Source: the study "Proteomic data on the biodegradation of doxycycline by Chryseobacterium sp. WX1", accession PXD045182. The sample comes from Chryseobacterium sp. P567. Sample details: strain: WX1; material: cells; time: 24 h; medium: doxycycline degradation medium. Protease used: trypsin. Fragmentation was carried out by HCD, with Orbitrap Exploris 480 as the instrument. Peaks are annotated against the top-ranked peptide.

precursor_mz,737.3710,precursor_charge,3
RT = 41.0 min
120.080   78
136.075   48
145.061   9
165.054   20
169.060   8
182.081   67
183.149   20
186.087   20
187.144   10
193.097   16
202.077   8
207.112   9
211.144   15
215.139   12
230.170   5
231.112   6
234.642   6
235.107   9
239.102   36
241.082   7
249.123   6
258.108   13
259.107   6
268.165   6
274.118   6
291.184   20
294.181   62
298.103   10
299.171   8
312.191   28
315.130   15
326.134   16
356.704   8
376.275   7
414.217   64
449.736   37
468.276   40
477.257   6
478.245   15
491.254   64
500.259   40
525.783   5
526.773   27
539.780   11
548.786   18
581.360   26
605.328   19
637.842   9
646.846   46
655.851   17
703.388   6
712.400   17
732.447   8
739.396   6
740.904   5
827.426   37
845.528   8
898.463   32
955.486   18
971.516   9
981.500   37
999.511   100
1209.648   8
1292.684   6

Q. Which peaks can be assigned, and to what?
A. 999.511: b7; 120.080: imm. F; 182.081: y1; 414.217: b5^2+; 491.254: b7-H2O^2+; 294.181: internal-TPL-H2O; 136.075: imm. Y; 646.846: b10-H2O^2+; 468.276: b2; 500.259: b7^2+; 981.500: b7-H2O; 449.736: b6^2+; 827.426: b5; 239.102: y2; 898.463: b6; 312.191: internal-TPL; 581.360: b3; 186.087: internal-GQ; 183.149: internal-PL-CO; 291.184: b3^2+; 605.328: b9^2+; 548.786: b8^2+; 655.851: b10^2+; 712.400: b4; 326.134: y3; 211.144: internal-PL; 315.130: internal-GQE; 258.108: internal-QE; 215.139: internal-LT; 539.780: b8-H2O^2+; 187.144: internal-LT-CO; 145.061: internal-SG; 235.107: internal-FS; 971.516: a7; 207.112: internal-FS-CO; 1209.648: b9; 356.704: b4^2+; 299.171: internal-LGQ; 1292.684: b10-H2O; 234.642: b2^2+; 703.388: b11-H2O^2+; 230.170: tag ion; 740.904: b12^2+

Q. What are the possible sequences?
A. {"[+229.1629]-THLMDATPLTLGQEFSGY": "99%"}

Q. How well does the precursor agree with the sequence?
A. Error -0.7 ppm vs. calculated m/z 737.3715.

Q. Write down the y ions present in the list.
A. y1, y2 and y3.

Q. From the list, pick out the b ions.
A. b2, b3, b4, b5, b6, b7, b8, b9, b10 and b12.